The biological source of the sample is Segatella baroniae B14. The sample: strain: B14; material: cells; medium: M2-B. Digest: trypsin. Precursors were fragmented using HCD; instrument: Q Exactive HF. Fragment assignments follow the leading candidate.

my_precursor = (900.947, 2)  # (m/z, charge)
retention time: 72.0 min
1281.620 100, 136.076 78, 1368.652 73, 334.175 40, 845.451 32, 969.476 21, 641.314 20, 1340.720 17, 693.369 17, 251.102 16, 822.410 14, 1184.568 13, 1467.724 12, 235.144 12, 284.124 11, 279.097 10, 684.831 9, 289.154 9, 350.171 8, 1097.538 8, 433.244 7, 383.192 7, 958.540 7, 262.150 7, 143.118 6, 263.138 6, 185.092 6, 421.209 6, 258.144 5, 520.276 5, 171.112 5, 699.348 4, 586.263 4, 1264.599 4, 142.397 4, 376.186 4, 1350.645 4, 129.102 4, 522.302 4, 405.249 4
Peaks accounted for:
- y2, 262.150
- y4, 522.302
- y6, 693.369
- y7, 822.410
- y8, 969.476
- y9, 1097.538
- y10, 1184.568
- y11, 1281.620
- y11++, 641.314
- y12, 1368.652
- y12++, 684.831
- y13, 1467.724
- b2, 171.112
- b3, 334.175
- b4, 433.244
- b5, 520.276
- y11-NH3, 1264.599
- y12-H2O, 1350.645
- a2, 143.118
- a4, 405.249
- internal SP, 185.092
- internal YV-CO, 235.144
- internal YV, 263.138
- internal YVS, 350.171
- imm Y, 136.076
Top hit: GIYVSPSQFEGNFISR, probability 0.99
Modified residues: none
Elemental formula: C82H121N21O25
Monoisotopic mass: 1799.8842 Da
Explained intensity: 77%
Backbone bonds with an ion: 11 of 15
Taxon: Segatella baroniae
Neutral mass: 1799.879 Da